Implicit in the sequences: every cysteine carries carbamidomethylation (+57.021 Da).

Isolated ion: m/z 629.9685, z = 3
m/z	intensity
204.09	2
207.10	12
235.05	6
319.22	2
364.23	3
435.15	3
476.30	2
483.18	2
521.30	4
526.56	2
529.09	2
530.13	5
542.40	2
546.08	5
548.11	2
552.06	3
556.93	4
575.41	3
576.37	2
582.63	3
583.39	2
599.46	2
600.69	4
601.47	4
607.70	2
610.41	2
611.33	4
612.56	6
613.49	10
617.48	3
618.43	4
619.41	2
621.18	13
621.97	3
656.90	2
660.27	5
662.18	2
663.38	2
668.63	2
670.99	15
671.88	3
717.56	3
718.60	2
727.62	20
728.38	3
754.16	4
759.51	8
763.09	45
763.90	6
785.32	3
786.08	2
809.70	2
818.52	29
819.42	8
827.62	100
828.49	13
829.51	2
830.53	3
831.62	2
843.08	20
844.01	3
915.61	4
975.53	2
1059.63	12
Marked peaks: 204.09 (y2), 207.10 (a2), 235.05 (b2), 364.23 (b3), 435.15 (b4), 556.93 (y9++), 611.33 (y5), 613.49 (y10++), 670.99 (y11++), 727.62 (y12++), 763.09 (y13++), 785.32 (b13++), 818.52 (y14-H2O++), 827.62 (y14++), 843.08 (b14++), 975.53 (y8)
Rank 1: SFEAIDLHHNIYEN[Deamidated]GK
P(correct): 0.98
Other candidates: n/a
Modifications: deamidation on N14; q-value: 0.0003; Protein match: Nicotinate phosphoribosyltransferase (nadC, A0A0H3K9A0); Position in protein: 408-423; Measured neutral mass: 1886.884 Da

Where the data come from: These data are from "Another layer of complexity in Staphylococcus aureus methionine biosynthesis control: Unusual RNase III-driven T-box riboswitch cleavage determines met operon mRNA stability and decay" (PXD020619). The sample is from Staphylococcus aureus subsp. aureus str. Newman. Recorded for this sample: strain: Newman; material: cells; medium: chemically defined medium without methionine; treatment: methionine addition after methionine deprivation; dose: 10 mM methionine; time: 240 min after methionine addition; method: Orbitrap Elite, label-free. Proteins were cut into peptides with trypsin. Fragmentation by CID. Low-resolution MS/MS; allow 0.5 m/z on fragment masses.